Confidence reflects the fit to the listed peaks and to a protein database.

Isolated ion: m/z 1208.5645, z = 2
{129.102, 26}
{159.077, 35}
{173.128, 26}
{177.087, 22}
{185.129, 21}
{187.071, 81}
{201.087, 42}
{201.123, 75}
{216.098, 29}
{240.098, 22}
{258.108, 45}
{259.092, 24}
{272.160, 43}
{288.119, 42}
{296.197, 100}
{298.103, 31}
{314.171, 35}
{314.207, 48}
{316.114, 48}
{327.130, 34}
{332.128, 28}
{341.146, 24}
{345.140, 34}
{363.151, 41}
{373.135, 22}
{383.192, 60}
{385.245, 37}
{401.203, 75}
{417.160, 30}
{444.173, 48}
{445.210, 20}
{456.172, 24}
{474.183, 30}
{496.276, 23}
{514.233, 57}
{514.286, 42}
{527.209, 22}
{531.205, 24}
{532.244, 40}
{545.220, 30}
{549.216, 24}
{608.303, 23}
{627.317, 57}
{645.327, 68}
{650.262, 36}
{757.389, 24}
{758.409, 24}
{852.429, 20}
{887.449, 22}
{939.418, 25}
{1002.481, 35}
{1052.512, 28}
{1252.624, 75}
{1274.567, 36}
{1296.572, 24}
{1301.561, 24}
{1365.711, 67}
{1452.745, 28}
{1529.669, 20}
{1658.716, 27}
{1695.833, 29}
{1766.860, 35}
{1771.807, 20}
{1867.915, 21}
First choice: ISLAEMLEDLHISQDATGEEGAS 99%
Mods: none
Chemical formula: C100H162N26O41S
Calculated monoisotopic mass: 2415.1111 Da
Explained intensity: 77%
Cleavages seen: 17 of 22
Source protein: 60S ribosomal export protein NMD3 (NMD3, Q96D46)
Residues: 478-500
Species: Homo sapiens
Stretches of unproven order: I1-S2, Q14-D15, G18-E19, E20-G21, A22-S23
Labelled peaks:
- 159.08: y2-H2O
- 173.13: a2
- 177.09: y2
- 185.13: internal LA
- 187.07: internal DA
- 201.09: internal AE
- 201.12: b2
- 216.10: y3-H2O
- 240.10: internal EGA-H2O
- 258.11: internal EGA
- 259.09: internal EE
- 272.16: internal SLA
- 288.12: internal DAT
- 296.20: b3-H2O
- 298.10: internal GEE-H2O
- 314.17: internal LAE
- 314.21: b3
- 316.11: internal GEE
- 332.13: internal AEM
- 345.14: y4-H2O
- 363.15: y4
- 373.14: internal GEEG
- 385.25: b4
- 401.20: internal SLAE
- 417.16: internal TGEE
- 445.21: internal LAEM
- 474.18: y5-H2O
- 496.28: b5-H2O
- 514.29: b5
- 531.21: y6-H2O
- 549.22: y6
- 627.32: b6-H2O
- 645.33: b6
- 650.26: y7
- 758.41: b7
- 887.45: b8
- 1002.48: b9
- 1252.62: b11
- 1301.56: y13
- 1365.71: b12
- 1452.75: b13
- 1529.67: y15
- 1658.72: y16
- 1695.83: b15
- 1766.86: b16
- 1771.81: y17
- 1867.92: b17

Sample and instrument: Sampled organism(s): Homo sapiens. Recorded for this sample: material: bladder tissue; method: LC-MS/MS, Q Exactive HF. Precursors were fragmented using HCD.